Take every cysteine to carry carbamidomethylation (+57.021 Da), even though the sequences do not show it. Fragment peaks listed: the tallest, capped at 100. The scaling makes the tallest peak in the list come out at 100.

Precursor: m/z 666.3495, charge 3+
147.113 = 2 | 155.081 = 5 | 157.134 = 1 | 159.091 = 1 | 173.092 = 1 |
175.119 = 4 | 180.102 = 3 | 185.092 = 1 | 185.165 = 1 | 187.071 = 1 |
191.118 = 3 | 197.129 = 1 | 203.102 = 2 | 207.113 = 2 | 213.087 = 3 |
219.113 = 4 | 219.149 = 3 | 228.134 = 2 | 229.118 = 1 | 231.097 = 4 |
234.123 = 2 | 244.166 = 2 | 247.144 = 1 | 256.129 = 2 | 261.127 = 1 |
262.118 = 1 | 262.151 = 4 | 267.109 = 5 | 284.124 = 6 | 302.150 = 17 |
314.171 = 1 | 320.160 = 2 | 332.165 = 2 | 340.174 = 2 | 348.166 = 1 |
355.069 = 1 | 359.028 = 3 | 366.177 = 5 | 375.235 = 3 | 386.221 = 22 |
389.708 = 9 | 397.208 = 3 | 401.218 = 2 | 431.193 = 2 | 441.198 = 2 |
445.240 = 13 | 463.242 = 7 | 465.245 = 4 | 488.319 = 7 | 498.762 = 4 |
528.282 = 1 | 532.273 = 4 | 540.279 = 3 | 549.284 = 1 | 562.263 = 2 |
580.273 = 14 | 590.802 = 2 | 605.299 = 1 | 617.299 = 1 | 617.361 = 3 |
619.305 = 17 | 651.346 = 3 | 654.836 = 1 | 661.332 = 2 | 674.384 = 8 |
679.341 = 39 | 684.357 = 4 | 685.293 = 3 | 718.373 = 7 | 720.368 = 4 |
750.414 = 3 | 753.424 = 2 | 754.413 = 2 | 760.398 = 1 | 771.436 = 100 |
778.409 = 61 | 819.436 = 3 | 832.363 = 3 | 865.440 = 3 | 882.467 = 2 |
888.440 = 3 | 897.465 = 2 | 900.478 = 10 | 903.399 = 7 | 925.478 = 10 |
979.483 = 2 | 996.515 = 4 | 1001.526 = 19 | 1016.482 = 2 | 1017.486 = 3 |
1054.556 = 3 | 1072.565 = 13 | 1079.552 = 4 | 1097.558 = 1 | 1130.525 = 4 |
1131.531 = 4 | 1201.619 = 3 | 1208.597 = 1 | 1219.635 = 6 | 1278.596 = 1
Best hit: HEVVDVVFATEPGELISR
Confidence: 99%
Other possibilities: none
Mods: none
Monoisotopic mass: 1996.0266 Da
Precursor mass error: +0.1 ppm
Bond coverage: 16 of 17
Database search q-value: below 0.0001
Source protein: PGDYG protein (H16_A0242, Q0KF27)
Location: 21-38
Protein's organism: Cupriavidus necator
Precursor neutral mass: 1996.027 Da
Peaks accounted for: 175.12: y1+ | 262.15: y2+ | 375.24: y3+ | 488.32: y4+ | 617.36: y5+ | 674.38: y6+ | 771.44: y7+ | 386.22: y7++ | 900.48: y8+ | 1001.53: y9+ | 1072.57: y10+ | 1219.64: y11+ | 267.11: b2+ | 366.18: b3+ | 465.25: b4+ | 580.27: b5+ | 679.34: b6+ | 340.17: b6++ | 778.41: b7+ | 389.71: b7++ | 925.48: b8+ | 463.24: b8++ | 996.52: b9+ | 498.76: b9++ | 1097.56: b10+ | 549.28: b10++ | 753.42: y7-H2O+ | 754.41: y7-NH3+ | 882.47: y8-H2O+ | 1054.56: y10-H2O+ | 1201.62: y11-H2O+ | 651.35: y12-NH3++ | 348.17: b3-H2O+ | 562.26: b5-H2O+ | 661.33: b6-H2O+ | 760.40: b7-H2O+ | 1079.55: b10-H2O+ | 540.28: b10-H2O++ | 1208.60: b11-H2O+ | 750.41: a7+ | 155.08: internal PG | 173.09: internal AT | 187.07: internal GE | 191.12: internal FA-CO | 203.10: internal TE-CO | 213.09: internal TE-H2O | 219.11: internal FA | 219.15: internal VF-CO | 229.12: internal EV | 231.10: internal TE | 247.14: internal VF | 284.12: internal EPG | 302.15: internal FAT-H2O | 314.17: internal VVD | 320.16: internal FAT | 397.21: internal PGEL

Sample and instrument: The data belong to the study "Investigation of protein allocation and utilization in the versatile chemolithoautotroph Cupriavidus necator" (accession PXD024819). The sample is from Cupriavidus necator H16. Experimental condition: strain: H16 (DSM 428); genome: GCA_000009285.2; material: whole cells; setting: chemostat steady state; medium: minimal medium, ammonium limitation (fructose carbon source); dilution rate: 0.20 per hour. The peptides result from digestion with trypsin. Setup: Q Exactive HF, HCD.